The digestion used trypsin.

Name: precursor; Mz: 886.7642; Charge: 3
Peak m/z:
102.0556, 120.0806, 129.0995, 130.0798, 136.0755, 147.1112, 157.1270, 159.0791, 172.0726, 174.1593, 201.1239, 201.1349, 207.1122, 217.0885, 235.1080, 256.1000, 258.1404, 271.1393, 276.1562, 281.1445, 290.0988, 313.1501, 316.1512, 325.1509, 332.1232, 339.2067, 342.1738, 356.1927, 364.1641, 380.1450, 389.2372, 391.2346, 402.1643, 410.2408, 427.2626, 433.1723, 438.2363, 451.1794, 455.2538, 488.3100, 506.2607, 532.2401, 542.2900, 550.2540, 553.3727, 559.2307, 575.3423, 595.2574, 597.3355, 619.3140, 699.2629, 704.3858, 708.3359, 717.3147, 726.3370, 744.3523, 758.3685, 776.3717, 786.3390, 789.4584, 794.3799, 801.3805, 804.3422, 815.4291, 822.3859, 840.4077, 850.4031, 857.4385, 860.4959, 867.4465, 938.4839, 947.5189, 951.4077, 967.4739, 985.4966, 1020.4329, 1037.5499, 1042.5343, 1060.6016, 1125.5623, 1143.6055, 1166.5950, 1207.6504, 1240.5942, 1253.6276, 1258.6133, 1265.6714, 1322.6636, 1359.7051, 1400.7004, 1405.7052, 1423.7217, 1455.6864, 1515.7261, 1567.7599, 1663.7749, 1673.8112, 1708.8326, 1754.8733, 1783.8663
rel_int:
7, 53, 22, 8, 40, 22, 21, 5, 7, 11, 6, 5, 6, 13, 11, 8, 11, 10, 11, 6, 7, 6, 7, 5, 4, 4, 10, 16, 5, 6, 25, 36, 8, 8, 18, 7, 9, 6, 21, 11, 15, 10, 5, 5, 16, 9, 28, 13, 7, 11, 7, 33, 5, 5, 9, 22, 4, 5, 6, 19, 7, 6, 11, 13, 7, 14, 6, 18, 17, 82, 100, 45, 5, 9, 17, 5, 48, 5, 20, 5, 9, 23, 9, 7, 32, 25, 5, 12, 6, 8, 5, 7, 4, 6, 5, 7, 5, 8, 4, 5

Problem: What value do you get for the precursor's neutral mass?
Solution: Result 2657.271 Da; calc: (m/z − 1.00728) × 3.

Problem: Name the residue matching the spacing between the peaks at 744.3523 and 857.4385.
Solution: A residue mass of 113.0841, that of leucine or isoleucine (L/I), matches the observed gap of 113.0862.

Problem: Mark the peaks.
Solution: E immonium at 102.0556, F immonium at 120.0806, Y immonium at 136.0755, y1 at 147.1112, internal NG at 172.0726, internal FS-CO at 207.1122, internal FS at 235.1080, y2-H2O at 258.1404, internal NGV at 271.1393, y2 at 276.1562, internal SSD at 290.0988, internal SDI at 316.1512, b4 at 356.1927, internal YES at 380.1450, y3 at 389.2372, internal QGTD at 402.1643, b5-NH3 at 438.2363, b5 at 455.2538, y4 at 488.3100, b6 at 542.2900, y5 at 575.3423, y6 at 704.3858, b8-H2O at 726.3370, b8 at 744.3523, y13++ at 758.3685, b9-NH3 at 840.4077, b9 at 857.4385, y7 at 867.4465, y8 at 938.4839, b10-H2O at 967.4739, b10 at 985.4966, y9 at 1037.5499, b11 at 1042.5343, b12-H2O at 1125.5623, y10 at 1166.5950, b13-H2O at 1240.5942, y11 at 1253.6276, b13 at 1258.6133, y12 at 1400.7004, y13 at 1515.7261, y15 at 1673.8112, y16-H2O at 1783.8663

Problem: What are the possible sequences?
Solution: {"ALNGVSSDIQGTDFSEVAYESVLEK": "99%"}

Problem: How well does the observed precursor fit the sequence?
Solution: The calculated m/z is 886.7642, so the error is 0.0 ppm.

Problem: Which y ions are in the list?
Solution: y1, y2, y3, y4, y5, y6, y7, y8, y9, y10, y11, y12, y13 and y15.

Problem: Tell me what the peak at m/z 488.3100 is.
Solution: m/z 488.3100 is identified as y4, representing the last 4 residues (VLEK), charge 1+.

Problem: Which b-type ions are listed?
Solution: b4, b5, b6, b8, b9, b10, b11 and b13.